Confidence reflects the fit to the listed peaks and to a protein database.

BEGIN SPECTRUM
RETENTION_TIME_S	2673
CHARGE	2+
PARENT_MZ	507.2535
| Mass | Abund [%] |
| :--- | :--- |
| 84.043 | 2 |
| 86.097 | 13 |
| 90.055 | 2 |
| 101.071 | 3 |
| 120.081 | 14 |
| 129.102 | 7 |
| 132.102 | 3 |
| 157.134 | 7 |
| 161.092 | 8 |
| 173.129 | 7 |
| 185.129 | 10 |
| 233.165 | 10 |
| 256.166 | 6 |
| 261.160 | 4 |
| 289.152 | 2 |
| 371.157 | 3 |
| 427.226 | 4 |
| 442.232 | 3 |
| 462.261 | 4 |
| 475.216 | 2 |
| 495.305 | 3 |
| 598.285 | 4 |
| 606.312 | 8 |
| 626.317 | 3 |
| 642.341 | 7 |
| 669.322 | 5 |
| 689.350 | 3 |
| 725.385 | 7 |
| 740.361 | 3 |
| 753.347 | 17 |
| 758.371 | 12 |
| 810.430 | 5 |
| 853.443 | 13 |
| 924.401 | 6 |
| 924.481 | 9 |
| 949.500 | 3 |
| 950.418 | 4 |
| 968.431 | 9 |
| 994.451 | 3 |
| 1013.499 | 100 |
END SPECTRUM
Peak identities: 132.102 = y1 +L; 462.261 = y4 +SKD; 606.312 = y6 +GS; 753.347 = y7 +M[Oxidation]; 261.160 = b2 +FL; 689.350 = y7-CH4SO; 233.165 = a2; 1013.499 = parent; 86.097 = immonium L/I; 120.081 = immonium F
Proposed peptide: FLM[Oxidation]GSSKDL
Confidence in the match: very high, 99%
Mods: oxidation on M3
Formula: C44H72N10O15S
Error: +2.5 ppm
Matched intensity: 53%
Backbone bonds with an ion: 4 of 8
Source protein: Diacylglycerol kinase zeta (DGKZ, Q13574)
Position in protein: 492-500
Species: Homo sapiens
Neutral mass: 1012.492 Da
Order not fixed by the main ion series: F1-L2, G4-S5, S6-D8
Likely also present: ALAPSEGVQAA (2+, m/z 507.27): 90.055 = y1; 161.092 = y2; 185.129 = b2; 256.166 = b3; 289.152 = y3; 626.317 = b7; 725.385 = b8; 758.371 = y8; 853.443 = b9; 924.481 = b10

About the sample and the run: The specimen is from Homo sapiens. Experimental condition: run type: fraction series; strain: SK-N-MC expressing HLA-A*02:01; material: cells; health: Ewing sarcoma; treatment: untreated; extract: HLA class I peptides (bb7.2 immunoprecipitation); fraction: 1. The peptides were not produced by a protease digestion step. The instrument was Orbitrap Fusion.